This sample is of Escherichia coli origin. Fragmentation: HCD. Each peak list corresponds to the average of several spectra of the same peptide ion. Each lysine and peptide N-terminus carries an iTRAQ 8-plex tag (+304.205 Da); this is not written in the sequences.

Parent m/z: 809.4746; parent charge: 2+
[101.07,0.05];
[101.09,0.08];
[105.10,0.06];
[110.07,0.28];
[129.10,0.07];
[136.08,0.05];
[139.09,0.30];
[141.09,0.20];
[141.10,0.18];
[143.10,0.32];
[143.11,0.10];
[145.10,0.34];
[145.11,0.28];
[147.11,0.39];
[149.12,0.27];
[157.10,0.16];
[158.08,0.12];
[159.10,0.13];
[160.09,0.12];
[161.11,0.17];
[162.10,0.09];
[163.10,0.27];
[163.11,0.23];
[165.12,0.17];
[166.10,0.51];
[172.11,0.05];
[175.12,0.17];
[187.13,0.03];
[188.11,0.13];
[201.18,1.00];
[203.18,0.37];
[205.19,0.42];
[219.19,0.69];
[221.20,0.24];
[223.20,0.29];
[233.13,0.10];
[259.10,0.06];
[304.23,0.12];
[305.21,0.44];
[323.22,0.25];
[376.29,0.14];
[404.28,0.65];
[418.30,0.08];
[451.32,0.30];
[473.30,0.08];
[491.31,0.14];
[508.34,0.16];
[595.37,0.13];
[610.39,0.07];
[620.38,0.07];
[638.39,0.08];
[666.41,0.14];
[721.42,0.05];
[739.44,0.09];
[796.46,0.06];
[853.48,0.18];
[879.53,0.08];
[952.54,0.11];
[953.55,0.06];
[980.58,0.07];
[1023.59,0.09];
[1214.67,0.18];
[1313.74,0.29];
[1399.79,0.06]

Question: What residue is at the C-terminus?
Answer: Lysine (K)

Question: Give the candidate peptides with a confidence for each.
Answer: VSFTGGVASGK
Match probability: 99%
Alternative assignments: none close

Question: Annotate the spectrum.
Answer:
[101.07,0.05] [?];
[101.09,0.08] [?];
[105.10,0.06] [?];
[110.07,0.28] [?];
[129.10,0.07] [?];
[136.08,0.05] [?];
[139.09,0.30] [?];
[141.09,0.20] [?];
[141.10,0.18] [?];
[143.10,0.32] [?];
[143.11,0.10] [?];
[145.10,0.34] [?];
[145.11,0.28] [?];
[147.11,0.39] [?];
[149.12,0.27] [?];
[157.10,0.16] [?];
[158.08,0.12] [?];
[159.10,0.13] [?];
[160.09,0.12] [?];
[161.11,0.17] [?];
[162.10,0.09] [?];
[163.10,0.27] [?];
[163.11,0.23] [?];
[165.12,0.17] [?];
[166.10,0.51] [?];
[172.11,0.05] [?];
[175.12,0.17] [?];
[187.13,0.03] [?];
[188.11,0.13] [?];
[201.18,1.00] [?];
[203.18,0.37] [?];
[205.19,0.42] [?];
[219.19,0.69] [?];
[221.20,0.24] [?];
[223.20,0.29] [?];
[233.13,0.10] [?];
[259.10,0.06] [?];
[304.23,0.12] [?];
[305.21,0.44] [cleaved tag];
[323.22,0.25] [?];
[376.29,0.14] [a1];
[404.28,0.65] [b1];
[418.30,0.08] [?];
[451.32,0.30] [y1];
[473.30,0.08] [b2-H2O];
[491.31,0.14] [b2];
[508.34,0.16] [y2];
[595.37,0.13] [y3];
[610.39,0.07] [a3];
[620.38,0.07] [b3-H2O];
[638.39,0.08] [b3];
[666.41,0.14] [y4];
[721.42,0.05] [b4-H2O];
[739.44,0.09] [b4];
[796.46,0.06] [b5];
[853.48,0.18] [b6];
[879.53,0.08] [y7];
[952.54,0.11] [b7];
[953.55,0.06] [b7 iso1];
[980.58,0.07] [y8];
[1023.59,0.09] [b8];
[1214.67,0.18] [y10];
[1313.74,0.29] [?];
[1399.79,0.06] [?]

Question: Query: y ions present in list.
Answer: y1, y2, y3, y4, y7, y8 and y10.

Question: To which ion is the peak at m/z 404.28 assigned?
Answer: m/z 404.28 is assigned as b1, that is, the first residue (V), charge 1+.

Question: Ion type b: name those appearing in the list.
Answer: b1, b2, b3, b4, b5, b6, b7 and b8.